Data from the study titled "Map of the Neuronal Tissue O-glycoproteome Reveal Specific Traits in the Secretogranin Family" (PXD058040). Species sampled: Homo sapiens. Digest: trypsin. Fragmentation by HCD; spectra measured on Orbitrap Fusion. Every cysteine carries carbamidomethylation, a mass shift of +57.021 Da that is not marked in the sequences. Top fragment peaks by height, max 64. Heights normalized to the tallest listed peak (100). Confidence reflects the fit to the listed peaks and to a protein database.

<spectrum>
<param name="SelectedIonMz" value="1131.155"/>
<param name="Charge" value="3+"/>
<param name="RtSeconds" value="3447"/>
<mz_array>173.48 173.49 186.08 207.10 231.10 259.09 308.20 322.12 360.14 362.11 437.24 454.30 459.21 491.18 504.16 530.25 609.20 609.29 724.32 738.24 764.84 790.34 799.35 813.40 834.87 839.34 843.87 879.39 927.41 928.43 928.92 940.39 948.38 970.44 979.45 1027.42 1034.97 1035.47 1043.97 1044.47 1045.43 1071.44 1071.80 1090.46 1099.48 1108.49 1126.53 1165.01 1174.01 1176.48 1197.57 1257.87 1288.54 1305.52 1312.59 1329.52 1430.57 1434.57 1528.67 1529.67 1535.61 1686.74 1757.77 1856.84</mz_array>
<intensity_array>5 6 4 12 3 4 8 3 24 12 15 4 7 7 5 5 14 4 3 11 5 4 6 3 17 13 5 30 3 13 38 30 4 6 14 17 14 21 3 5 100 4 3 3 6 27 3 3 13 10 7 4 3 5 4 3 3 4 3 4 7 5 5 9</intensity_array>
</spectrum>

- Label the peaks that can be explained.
  y2 +TS = 207.10, y3 +D = 322.12, y6 +GDD = 609.20, y7 +E = 738.24, y9 +PL = 948.38, y10 +P = 1045.43, y11 +M = 1176.48, y12 +E = 1305.52, y13 +E = 1434.57, y14 +T = 1535.61, b5 = 454.30, b8 +DED = 813.40, b9 +D = 928.43, b11 +PT = 1126.53, b12 +A = 1197.57, b13 +D = 1312.59, b15 +DT = 1528.67, b17 +SA = 1686.74, b18 +A = 1757.77, b19 +V = 1856.84, y10-H2O = 1027.42, internal-PPL = 308.20, internal-TEE = 360.14, internal-PPLE = 437.24, internal-VTEE = 459.21, internal-TEEM = 491.18, internal-PPLEGD = 609.29, b15 13C = 1529.67

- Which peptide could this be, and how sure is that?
  LGLGIDEDDPTADDTSAAVTEEMPPLEGDDDTS 0.99

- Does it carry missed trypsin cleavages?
  Zero missed sites.

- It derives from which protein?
  Heat shock protein HSP 90-alpha (HSP90AA1, P07900), residues 694 to 726.